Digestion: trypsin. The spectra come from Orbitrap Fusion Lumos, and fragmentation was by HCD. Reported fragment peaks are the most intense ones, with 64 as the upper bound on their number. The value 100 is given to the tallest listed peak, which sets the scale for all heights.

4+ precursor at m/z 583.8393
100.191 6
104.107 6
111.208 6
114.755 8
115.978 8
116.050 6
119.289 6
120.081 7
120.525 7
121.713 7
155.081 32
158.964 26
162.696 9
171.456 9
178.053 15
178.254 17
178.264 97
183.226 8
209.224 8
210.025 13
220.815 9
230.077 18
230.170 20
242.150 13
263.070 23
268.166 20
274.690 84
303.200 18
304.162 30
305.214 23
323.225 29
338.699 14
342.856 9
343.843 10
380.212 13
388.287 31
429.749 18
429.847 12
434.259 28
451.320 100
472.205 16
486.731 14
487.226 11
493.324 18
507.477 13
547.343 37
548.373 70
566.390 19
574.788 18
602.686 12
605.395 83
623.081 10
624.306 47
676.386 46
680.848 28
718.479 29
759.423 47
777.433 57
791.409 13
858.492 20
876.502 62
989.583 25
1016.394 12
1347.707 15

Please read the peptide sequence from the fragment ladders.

The 4+ precursor at m/z 583.8393 corresponds to a neutral mass of 2331.328 Da.

y ladder, read from the C-terminal end, beginning with water plus a proton (19.018):
y1 451.320: +432.302 = K(+304.21)
y2 548.373: +97.053 = P
y3 605.395: +57.022 = G
y4 718.479: +113.084 = L/I
What is left from the last y ion to MH+: 1613.86 = an unread stretch

Reading from the N-terminal end, the b series starts at a proton (1.007):
b1 434.259: +433.252 = E with the terminal +304.21
b2 547.343: +113.084 = L/I
b3 676.386: +129.043 = E
b4 777.433: +101.047 = T
b5 876.502: +99.069 = V
b6 989.583: +113.081 = L/I
b? 1347.707: +358.124 = an unread stretch

Between the cleavages of b 1347.707 and y 718.479, by the precursor mass: 267.16 = an unread stretch

These steps get as far as [+304.2071]-ELETVL<358.124><267.16>LGPK[+304.2071], leaving the gaps open. Read L as L or I.

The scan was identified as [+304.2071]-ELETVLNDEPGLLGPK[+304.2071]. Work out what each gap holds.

NDE accounts for the 358.124 gap (calc. 358.112).
PGL accounts for the 267.16 gap (calc. 267.158).
Its calculated mass is 2331.318 Da, and the precursor gives 2331.328.

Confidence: 99%
What each peak is:
451.320  y1
548.373  y2
274.690  y2^2
605.395  y3
303.200  y3^2
718.479  y4
493.324  y7^2
434.259  b1
547.343  b2
676.386  b3
777.433  b4
876.502  b5
989.583  b6
1347.707  b9
759.423  b4-18
858.492  b5-18
155.081  int(PG)
230.077  int(ND)
268.166  int(PGL)
472.205  int(LNDE)
305.214  tag ion